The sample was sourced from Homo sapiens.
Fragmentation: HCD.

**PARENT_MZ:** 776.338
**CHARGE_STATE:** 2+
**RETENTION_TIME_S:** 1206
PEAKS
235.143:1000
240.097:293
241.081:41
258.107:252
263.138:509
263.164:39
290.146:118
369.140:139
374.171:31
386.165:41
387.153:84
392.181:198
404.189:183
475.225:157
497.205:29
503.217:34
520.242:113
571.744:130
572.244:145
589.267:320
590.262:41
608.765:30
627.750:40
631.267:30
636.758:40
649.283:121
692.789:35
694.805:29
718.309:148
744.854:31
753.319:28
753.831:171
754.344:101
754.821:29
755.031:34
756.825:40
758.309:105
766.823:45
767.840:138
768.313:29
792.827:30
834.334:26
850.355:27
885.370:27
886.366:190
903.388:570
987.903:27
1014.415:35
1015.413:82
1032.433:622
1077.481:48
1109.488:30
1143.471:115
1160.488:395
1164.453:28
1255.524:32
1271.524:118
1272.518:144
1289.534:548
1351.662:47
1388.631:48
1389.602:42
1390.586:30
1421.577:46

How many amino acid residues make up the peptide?
Length: 13 residues.

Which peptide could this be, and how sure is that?
YVEQEQGENANDR
Confidence in the match: confident
Alternative assignments: -

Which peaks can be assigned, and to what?
235.143 (a2), 1032.433 (y9), 903.388 (y8), 1289.534 (y11), 263.138 (b2), 1160.488 (y10), 589.267 (y5), 240.097 (int EQ-H2O), 258.107 (int EQ), 392.181 (b3), 886.366 (y8-NH3), 404.189 (y3), 475.225 (y4), 718.309 (y6), 572.244 (y5-NH3), 1272.518 (y11-NH3), 369.140 (int EQE-H2O), 571.744 (y10-H2O²⁺), 649.283 (b5), 290.146 (y2), 1271.524 (y11-H2O), 1143.471 (y10-NH3), 520.242 (b4), 758.309 (y7-NH3), 387.153 (int EQE), 1015.413 (y9-NH3), 386.165 (int QEQ), 636.758 (y11-NH3²⁺), 1014.415 (y9-H2O), 503.217 (b4-NH3), 374.171 (b3-H2O), 631.267 (b5-H2O), 694.805 (y12²⁺)

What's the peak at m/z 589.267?
m/z 589.267 corresponds to y5, i.e. the last 5 residues (NANDR), charge 1+.